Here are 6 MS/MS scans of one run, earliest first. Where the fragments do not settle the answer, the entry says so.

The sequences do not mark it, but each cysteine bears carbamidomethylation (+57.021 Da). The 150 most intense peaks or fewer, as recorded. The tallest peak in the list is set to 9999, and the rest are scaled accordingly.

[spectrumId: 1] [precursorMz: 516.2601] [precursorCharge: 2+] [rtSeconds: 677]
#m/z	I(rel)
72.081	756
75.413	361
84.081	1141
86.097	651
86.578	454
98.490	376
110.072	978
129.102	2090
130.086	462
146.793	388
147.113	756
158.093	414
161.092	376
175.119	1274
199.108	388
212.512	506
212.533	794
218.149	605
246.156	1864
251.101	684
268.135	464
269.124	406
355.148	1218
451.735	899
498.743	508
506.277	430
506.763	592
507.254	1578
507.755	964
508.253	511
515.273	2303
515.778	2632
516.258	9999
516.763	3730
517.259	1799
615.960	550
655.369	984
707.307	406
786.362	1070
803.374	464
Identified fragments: -
Top candidate: no confident match

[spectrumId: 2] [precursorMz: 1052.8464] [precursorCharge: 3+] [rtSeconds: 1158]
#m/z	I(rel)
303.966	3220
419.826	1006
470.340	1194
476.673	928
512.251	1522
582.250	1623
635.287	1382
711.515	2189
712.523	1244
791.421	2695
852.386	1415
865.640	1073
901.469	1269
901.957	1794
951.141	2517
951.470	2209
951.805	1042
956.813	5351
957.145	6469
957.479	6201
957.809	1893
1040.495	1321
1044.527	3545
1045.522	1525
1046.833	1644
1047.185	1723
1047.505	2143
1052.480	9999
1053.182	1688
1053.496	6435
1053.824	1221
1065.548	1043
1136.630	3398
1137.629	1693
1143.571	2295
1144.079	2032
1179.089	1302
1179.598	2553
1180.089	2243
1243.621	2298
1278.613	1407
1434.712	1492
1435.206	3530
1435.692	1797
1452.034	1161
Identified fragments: -
Top candidate: not identified

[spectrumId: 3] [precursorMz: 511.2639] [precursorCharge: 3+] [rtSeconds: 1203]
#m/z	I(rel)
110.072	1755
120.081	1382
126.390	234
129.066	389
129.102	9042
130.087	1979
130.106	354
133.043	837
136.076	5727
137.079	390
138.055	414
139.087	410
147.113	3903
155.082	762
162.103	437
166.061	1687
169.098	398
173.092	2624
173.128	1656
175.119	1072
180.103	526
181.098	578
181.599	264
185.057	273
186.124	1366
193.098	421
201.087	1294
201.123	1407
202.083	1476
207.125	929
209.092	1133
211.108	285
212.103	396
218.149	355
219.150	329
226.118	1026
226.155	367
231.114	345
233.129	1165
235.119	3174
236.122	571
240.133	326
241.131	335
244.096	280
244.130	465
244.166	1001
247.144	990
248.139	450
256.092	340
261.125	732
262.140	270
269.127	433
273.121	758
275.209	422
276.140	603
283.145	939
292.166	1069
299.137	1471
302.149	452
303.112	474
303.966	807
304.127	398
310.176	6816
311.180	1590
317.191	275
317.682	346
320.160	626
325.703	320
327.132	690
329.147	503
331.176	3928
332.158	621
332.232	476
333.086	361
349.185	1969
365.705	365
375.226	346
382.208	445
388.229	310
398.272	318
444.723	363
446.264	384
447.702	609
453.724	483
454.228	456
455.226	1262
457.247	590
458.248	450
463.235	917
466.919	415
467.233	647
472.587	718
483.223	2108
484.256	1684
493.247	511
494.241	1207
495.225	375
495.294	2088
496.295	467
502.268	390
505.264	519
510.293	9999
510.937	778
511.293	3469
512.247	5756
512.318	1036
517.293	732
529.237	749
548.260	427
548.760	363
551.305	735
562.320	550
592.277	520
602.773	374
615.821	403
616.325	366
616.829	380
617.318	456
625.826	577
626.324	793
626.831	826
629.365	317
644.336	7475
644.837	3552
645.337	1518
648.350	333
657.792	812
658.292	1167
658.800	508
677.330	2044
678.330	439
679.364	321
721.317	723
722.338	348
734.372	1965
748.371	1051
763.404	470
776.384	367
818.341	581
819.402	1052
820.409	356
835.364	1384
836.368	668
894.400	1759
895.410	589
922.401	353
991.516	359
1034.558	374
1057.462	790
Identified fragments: -
Top candidate: not identified
Part of the spectrum fits: KVLGNPSNEEMNAK (3+), giving y1 147.113, y2 218.149, y4 463.235, b5 512.318, y5 592.277, y6 721.317, y7 835.364

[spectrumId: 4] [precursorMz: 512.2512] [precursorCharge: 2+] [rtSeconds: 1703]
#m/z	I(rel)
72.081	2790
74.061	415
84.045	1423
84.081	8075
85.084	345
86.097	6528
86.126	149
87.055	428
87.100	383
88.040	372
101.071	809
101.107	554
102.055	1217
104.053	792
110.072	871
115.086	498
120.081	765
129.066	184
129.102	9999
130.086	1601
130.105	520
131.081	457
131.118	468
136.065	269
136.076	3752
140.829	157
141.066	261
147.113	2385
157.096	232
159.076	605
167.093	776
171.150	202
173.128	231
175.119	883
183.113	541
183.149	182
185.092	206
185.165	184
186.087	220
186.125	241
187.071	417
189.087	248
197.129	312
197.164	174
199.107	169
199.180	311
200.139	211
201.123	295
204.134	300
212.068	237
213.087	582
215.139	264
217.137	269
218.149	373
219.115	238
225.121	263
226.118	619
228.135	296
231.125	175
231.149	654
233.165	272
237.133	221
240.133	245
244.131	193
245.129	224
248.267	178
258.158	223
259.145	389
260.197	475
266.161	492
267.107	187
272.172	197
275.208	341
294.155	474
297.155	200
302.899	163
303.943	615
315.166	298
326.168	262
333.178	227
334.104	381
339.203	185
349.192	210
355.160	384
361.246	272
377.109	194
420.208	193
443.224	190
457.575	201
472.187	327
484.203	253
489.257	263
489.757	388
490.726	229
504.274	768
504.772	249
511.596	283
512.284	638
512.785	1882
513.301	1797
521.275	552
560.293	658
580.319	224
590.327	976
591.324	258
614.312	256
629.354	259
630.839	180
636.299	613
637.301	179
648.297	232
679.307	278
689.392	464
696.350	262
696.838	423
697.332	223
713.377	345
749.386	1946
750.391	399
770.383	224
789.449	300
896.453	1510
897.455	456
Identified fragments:
  147.113 y1 +K
  218.149 y2 +A
  349.192 y3 +M
  590.327 y5 +LQ
  689.392 y6 +V
  129.102 y1-H2O
  130.086 y1-NH3
  200.139 y2-H2O
  201.123 y2-NH3
  72.081 imm(V)
  84.045 imm(Q-NH3)
  84.081 imm(K-NH3)
  86.097 imm(L/I)
  101.071 imm(Q)
  101.107 imm(K)
  104.053 imm(M)
  85.084 imm(K-NH3) isotope
  87.100 imm(L/I) isotope
  130.105 y1-H2O isotope
Top candidate: SCSVLQMAK
Confidence in the match: 0.55
Apparently also in the isolation window: KFIDCTLK (2+), giving y2 260.197, y3 361.246, y4 521.275, y5 636.299, y6 749.386, y7 896.453

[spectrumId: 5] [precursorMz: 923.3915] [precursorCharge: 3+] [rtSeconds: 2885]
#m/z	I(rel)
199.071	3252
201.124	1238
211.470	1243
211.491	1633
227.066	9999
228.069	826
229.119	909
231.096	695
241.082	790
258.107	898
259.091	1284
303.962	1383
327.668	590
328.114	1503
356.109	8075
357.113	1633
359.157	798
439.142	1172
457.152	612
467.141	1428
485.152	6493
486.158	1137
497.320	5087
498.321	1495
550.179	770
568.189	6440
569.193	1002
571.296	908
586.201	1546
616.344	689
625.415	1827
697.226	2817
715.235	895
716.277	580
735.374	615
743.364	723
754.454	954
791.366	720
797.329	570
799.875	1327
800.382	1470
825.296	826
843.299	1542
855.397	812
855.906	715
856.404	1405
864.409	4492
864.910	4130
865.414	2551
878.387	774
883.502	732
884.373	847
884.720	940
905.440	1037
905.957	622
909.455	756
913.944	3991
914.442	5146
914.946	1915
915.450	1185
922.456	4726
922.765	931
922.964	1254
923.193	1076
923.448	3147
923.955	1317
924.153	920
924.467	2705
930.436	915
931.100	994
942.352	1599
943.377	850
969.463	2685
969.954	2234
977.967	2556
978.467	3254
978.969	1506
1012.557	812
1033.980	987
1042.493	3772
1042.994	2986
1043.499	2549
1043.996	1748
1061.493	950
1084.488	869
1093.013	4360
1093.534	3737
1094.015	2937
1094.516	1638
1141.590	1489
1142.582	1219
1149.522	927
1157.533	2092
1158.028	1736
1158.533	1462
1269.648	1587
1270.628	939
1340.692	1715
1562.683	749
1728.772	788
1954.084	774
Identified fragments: -
Top candidate: unassigned

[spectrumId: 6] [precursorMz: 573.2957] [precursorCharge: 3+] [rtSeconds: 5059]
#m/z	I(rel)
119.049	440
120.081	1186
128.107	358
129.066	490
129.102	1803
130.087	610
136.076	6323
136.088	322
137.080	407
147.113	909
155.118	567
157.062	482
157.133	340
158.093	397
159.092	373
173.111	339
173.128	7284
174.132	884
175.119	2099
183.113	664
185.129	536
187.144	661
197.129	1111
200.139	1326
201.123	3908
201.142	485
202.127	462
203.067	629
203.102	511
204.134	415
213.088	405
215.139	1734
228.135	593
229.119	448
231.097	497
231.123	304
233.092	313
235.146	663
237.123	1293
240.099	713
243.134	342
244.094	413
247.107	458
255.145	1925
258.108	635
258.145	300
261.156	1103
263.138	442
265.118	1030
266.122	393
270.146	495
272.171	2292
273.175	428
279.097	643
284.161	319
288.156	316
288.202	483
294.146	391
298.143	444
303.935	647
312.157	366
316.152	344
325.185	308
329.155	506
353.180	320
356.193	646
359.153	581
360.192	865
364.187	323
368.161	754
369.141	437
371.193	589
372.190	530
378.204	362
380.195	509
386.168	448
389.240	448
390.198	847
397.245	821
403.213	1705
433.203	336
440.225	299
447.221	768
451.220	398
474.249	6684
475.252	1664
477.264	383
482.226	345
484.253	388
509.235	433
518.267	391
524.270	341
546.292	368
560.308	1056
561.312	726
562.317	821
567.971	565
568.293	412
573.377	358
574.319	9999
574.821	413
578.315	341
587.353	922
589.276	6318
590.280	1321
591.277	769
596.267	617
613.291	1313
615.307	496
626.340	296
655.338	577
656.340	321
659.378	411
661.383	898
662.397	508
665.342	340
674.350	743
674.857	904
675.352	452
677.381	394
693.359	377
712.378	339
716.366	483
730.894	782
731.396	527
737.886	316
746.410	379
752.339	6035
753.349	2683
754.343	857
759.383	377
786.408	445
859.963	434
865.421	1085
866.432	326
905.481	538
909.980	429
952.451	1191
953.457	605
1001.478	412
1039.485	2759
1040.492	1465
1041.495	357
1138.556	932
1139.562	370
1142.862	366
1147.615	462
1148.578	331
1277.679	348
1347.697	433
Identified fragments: -
Top candidate: no reliable match

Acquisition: The sample comes from Mus musculus. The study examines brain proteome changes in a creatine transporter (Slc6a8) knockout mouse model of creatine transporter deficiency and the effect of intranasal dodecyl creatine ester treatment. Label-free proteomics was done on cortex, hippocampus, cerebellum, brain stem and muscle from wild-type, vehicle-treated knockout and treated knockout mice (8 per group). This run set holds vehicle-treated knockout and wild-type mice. Cleaved with trypsin. Acquisition details: instrument Q Exactive HF, fragmentation HCD.